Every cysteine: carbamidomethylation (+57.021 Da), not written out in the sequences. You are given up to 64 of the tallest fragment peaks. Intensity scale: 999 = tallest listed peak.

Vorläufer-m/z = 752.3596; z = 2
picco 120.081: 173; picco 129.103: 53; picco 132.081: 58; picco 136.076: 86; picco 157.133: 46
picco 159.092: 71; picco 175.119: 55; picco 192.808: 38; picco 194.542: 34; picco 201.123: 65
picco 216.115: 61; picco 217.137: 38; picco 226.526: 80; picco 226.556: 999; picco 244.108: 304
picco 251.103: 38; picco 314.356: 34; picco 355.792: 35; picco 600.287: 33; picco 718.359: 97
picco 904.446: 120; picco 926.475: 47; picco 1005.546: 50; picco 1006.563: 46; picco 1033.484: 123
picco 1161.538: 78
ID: GWVQEWSVNWGR
P(correct): 99%
Theoretical neutral mass: 1502.7055 Da; Mass error: -0.6 ppm; Protein: T6SS Phospholipase effector Tle1-like catalytic domain-containing protein (FOMPIDRAFT_1022395, S8FQ71); Position in protein: 464-475; Precursor neutral mass: 1502.705 Da
Assignments:
- 159.09: W immonium
- 175.12: y1
- 216.12: a2
- 244.11: b2
- 600.29: b5
- 718.36: y6
- 904.45: y7
- 1033.48: y8
- 1161.54: y9

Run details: The sample originates from Fomitopsis pinicola. The digesting enzyme was trypsin. MS instrument: Orbitrap Exploris 480.